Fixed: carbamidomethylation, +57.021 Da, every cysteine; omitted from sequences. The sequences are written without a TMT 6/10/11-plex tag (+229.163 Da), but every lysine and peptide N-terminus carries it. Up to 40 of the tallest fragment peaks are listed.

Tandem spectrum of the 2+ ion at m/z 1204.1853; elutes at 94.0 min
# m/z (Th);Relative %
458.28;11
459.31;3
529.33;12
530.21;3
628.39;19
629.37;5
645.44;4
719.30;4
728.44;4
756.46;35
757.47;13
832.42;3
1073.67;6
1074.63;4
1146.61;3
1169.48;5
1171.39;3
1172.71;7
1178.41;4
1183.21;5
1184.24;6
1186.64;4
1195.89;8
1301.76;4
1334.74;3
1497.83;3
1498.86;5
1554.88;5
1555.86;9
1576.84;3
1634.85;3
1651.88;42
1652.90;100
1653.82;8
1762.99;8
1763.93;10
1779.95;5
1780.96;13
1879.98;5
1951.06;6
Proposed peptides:
1) VEAVQPGPVVELQLSLSQER (0.99)
Modifications: only the fixed ones
Chemical formula: C103[13C]4H180N27[15N]O34
Precursor error: +9.9 ppm
Backbone bonds with an ion: 10 of 19
Protein: Synaptopodin-2 (SYNPO2, Q9UMS6)
Organism: Homo sapiens
Measured neutral mass: 2406.356 Da
Interpreted peaks: [(719.30, "y6"), (832.42, "y7"), (1073.67, "y9"), (1301.76, "y11"), (1497.83, "y13"), (1554.88, "y14"), (1651.88, "y15"), (1779.95, "y16"), (458.28, "b2"), (529.33, "b3"), (628.39, "b4"), (756.46, "b5"), (1334.74, "b11"), (1634.85, "y15-17"), (1762.99, "y16-17"), (728.44, "a5"), (459.31, "b2 iso1"), (530.21, "b3 iso1"), (629.37, "b4 iso1"), (757.47, "b5 iso1"), (1074.63, "y9 iso1"), (1763.93, "y16-17 iso1")]

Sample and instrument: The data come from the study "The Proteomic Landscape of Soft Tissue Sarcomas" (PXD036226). The sample was obtained from Homo sapiens. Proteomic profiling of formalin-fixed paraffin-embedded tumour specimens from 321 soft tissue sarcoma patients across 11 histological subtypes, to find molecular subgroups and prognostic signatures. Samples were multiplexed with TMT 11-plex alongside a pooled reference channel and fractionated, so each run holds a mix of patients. Conditions of this sample: material: formalin-fixed paraffin-embedded tumour tissue; clinical group: soft tissue sarcoma; mixed: 10 sarcoma patient samples plus pooled reference; fraction: high-pH fraction 04. Cleaved with trypsin. Instrument used: Orbitrap Fusion Lumos. Fragmentation used: CID. Expect fragment mass errors of up to 0.5 m/z.